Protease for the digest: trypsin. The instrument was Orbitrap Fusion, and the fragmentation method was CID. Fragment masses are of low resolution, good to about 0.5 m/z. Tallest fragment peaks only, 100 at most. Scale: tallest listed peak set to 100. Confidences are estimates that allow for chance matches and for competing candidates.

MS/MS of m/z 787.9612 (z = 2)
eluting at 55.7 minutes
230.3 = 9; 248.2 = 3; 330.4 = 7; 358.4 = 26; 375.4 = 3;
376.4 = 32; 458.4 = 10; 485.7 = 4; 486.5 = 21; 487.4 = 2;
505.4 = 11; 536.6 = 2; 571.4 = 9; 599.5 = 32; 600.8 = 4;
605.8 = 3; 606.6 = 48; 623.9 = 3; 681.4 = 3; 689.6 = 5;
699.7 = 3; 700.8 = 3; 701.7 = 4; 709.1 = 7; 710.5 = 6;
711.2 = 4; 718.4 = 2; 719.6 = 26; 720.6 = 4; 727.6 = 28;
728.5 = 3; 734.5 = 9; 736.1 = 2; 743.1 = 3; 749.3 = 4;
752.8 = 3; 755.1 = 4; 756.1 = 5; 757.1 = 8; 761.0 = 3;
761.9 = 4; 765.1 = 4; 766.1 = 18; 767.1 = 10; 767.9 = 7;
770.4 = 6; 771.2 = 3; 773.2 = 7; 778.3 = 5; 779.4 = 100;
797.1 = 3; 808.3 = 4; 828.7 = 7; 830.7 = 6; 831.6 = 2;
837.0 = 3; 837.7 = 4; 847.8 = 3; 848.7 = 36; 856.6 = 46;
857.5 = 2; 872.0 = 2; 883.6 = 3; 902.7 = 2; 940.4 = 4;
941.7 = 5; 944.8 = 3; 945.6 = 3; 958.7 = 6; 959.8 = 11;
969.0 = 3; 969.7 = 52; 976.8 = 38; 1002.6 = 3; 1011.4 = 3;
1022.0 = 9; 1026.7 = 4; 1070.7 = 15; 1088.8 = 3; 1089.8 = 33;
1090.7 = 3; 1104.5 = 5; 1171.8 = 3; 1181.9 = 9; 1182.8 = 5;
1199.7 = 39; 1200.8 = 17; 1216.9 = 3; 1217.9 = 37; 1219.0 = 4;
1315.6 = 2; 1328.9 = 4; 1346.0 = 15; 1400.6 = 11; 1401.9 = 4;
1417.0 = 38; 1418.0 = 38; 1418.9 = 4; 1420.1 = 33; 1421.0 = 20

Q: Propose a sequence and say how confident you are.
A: [+229.1629]-QQLQEITEK[+229.1629], almost certain, 99%

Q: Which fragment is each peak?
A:
779.4: precursor-H2O 2+
969.7: b6
606.6: y3
856.6: b5
1199.7: b8
976.8: y6
1217.9: y8
848.7: y5
1089.8: y7
376.4: y1
599.5: b3
727.6: b4
719.6: y4
358.4: b1 or y1-H2O
486.5: b2
1070.7: b7
505.4: y2
959.8: y6-NH3
458.4: a2
1181.9: b8-H2O
571.4: a3
330.4: a1
830.7: y5-H2O
958.7: y6-H2O
710.5: b4-NH3
941.7: a6
1219.0: y8 iso1
720.6: y4 iso1
728.5: b4 iso1
1090.7: y7 iso1
857.5: b5 iso1

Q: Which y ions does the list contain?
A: y1, y2, y3, y4, y5, y6, y7 and y8.

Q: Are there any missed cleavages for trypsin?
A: No missed sites.

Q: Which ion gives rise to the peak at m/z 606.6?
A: The peak at m/z 606.6 is y3: the last 3 residues (TEK), charge 1+.

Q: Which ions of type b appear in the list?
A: b2, b3, b4, b5, b6, b7 and b8.